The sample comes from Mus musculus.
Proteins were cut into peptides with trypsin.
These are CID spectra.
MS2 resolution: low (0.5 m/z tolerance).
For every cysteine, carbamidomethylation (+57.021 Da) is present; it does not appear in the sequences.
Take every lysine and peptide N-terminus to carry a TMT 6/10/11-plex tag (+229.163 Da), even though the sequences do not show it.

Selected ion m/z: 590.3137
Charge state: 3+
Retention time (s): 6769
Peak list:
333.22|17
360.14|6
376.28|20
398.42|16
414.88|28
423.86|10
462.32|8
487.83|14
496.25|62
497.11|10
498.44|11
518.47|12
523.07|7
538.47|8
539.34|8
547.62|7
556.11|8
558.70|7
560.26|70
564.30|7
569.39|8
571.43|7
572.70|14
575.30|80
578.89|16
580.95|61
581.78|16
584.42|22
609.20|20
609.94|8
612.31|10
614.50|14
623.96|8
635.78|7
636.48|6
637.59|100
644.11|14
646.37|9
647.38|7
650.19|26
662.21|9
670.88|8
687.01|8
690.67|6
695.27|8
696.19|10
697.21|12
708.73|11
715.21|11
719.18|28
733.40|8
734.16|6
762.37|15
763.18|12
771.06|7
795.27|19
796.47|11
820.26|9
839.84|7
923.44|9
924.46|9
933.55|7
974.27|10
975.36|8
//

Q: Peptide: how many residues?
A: A total of 13 residues.

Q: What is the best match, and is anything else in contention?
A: DMGLSLQWLYSAR
Confidence in the match: 99%
Alternative assignments: nothing close

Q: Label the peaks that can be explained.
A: 637.59 is b9++, 496.25 is y4, 580.95 is b8++, 584.42 is prec-H2O+++, 609.20 is y5, 795.27 is y6, 333.22 is y3, 398.42 is y6++, 762.37 is b11++, 487.83 is b7++, 796.47 is y6 iso1, 497.11 is y4 iso1, 423.86 is b6++, 646.37 is b4, 923.44 is y7, 733.40 is b5, 609.94 is y10-H2O++, 462.32 is y7++